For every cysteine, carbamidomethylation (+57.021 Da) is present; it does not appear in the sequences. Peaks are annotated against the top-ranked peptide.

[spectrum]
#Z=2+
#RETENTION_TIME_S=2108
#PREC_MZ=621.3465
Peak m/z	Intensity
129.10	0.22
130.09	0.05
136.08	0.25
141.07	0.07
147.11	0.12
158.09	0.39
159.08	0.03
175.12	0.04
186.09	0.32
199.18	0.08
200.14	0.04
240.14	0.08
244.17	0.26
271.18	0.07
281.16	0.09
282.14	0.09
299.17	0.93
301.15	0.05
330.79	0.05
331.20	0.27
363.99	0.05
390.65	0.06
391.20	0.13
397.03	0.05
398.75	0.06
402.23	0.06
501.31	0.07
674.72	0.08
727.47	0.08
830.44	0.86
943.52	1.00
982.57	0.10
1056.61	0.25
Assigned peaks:
- 130.09: y1-NH3
- 141.07: AS-H2O internal
- 147.11: y1
- 158.09: a2
- 159.08: AS internal
- 186.09: b2
- 244.17: y2
- 271.18: a3
- 281.16: b3-H2O
- 282.14: b3-NH3
- 299.17: b3
- 331.20: y3
- 402.23: y4
- 501.31: y5
- 830.44: y8
- 943.52: y9
- 1056.61: y10
Leading candidate: NALLNSQVASPK
Conf.: high
Intensity explained: 78%
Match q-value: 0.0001
Protein match: Merozoite surface protein 10 (PF3D7_0620400, C6KT44)
Residues: 323-334
Taxon: Plasmodium falciparum
Observed mass: 1240.678 Da

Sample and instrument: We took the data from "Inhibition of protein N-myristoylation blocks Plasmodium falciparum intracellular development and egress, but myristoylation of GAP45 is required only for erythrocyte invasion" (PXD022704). Material from Plasmodium falciparum 3D7 was analysed. Sample conditions: strain: 3D7; material: schizont-stage parasites (saponin-lysed infected erythrocytes); treatment: vehicle (DMSO); time: 11 hours labelling, 34 to 45 hours post-invasion; medium: RPMI 1640 with Albumax II; extract: YnMyr-labelled proteins, neutravidin enriched. Protease for the digest: trypsin. Instrument used: Q Exactive.